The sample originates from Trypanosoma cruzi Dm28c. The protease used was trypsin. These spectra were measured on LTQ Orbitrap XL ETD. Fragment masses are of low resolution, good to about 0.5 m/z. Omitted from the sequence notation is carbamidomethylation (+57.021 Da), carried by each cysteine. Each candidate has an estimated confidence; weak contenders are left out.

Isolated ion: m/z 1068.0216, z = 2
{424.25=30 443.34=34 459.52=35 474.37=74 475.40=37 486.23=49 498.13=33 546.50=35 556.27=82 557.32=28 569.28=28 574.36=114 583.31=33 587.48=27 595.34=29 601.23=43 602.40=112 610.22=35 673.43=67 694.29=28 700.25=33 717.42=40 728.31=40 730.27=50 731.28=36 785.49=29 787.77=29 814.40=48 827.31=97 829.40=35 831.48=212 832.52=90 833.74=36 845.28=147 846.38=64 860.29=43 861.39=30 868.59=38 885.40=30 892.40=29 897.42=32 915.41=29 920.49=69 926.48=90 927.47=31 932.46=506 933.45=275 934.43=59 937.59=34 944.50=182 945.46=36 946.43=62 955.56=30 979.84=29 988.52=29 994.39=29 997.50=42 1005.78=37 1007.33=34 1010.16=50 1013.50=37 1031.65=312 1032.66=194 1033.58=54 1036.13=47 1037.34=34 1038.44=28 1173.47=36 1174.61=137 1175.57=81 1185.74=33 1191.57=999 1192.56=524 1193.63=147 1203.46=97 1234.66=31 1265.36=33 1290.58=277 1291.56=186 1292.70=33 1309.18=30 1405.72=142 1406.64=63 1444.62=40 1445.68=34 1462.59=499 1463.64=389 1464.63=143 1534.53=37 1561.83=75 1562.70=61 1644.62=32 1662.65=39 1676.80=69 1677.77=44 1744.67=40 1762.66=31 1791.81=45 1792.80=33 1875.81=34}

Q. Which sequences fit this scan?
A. MLVDDVGDVCVTNDGATILK
Confidence in the match: 99%

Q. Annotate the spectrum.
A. 474.37 y(4), 556.27 b(5)-18, 557.32 b(5)-18 M+1, 574.36 b(5), 602.40 y(6), 673.43 b(6), 717.42 y(7), 730.27 b(7), 814.40 y(8)-17, 827.31 b(8)-18, 831.48 y(8), 832.52 y(8) M+1, 845.28 b(8), 846.38 b(8) M+1, 915.41 y(9)-17, 926.48 b(9)-18, 927.47 b(9)-18 M+1, 932.46 y(9), 933.45 y(9) M+1, 944.50 b(9), 945.46 b(9) M+1, 1013.50 y(10)-18, 1031.65 y(10), 1032.66 y(10) M+1, 1174.61 y(11)-17, 1175.57 y(11)-17 M+1, 1191.57 y(11), 1192.56 y(11) M+1, 1203.46 b(11), 1290.58 y(12), 1291.56 y(12) M+1, 1405.72 y(13), 1406.64 y(13) M+1, 1444.62 y(14)-18, 1462.59 y(14), 1463.64 y(14) M+1, 1561.83 y(15), 1644.62 b(16)-17, 1676.80 y(16), 1677.77 y(16) M+1, 1744.67 b(17)-18, 1762.66 b(17), 1791.81 y(17), 1792.80 y(17) M+1, 1875.81 b(18)

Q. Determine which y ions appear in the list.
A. y4, y6, y7, y8, y9, y10, y11, y12, y13, y14, y15, y16 and y17.

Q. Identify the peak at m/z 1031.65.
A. Peak m/z 1031.65 -> y(10): the last 10 residues (VTNDGATILK), charge 1+.